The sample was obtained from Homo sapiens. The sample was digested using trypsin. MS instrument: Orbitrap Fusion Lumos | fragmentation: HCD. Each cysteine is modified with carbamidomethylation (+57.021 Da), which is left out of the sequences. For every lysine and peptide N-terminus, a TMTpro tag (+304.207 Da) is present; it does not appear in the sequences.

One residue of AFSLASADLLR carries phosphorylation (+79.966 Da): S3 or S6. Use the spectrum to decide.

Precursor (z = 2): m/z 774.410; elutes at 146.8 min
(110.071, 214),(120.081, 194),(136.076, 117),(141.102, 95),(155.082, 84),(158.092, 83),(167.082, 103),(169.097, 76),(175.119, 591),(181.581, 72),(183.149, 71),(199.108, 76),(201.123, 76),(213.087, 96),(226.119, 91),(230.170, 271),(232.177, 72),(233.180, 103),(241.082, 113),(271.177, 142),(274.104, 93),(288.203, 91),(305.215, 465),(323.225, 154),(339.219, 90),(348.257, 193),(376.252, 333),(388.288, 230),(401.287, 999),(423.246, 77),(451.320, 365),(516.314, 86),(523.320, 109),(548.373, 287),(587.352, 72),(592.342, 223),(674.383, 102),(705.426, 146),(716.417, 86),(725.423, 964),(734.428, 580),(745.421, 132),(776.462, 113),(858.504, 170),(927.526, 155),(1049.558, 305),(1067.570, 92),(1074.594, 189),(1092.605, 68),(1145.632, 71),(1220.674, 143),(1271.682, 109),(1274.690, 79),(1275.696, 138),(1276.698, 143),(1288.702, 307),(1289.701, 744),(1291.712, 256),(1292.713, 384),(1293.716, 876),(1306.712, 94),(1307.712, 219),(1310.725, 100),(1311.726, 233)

Modification at S3 explains y6 at 674.383, y7 at 745.421 and y8 at 858.504; modification at S6 does not. The modification is placed on S3, which gives AFS(ph)LASADLLR.

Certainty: 99%
Fragment ions:
175.119 → y1 +R
288.203 → y2 +L
401.287 → y3 +L
516.314 → y4 +D
587.352 → y5 +A
674.383 → y6 +S
745.421 → y7 +A
858.504 → y8 +L
376.252 → b1 +A
523.320 → b2 +F
158.092 → y1-NH3
271.177 → y2-NH3
927.526 → y9-H3PO4
1074.594 → y10-H3PO4
592.342 → b3-H3PO4
705.426 → b4-H3PO4
776.462 → b5-H3PO4
1049.558 → b8-H3PO4
348.257 → a1
725.423 → prec-H3PO4++
274.104 → int(SAD)
120.081 → imm. F
305.215 → cleaved tag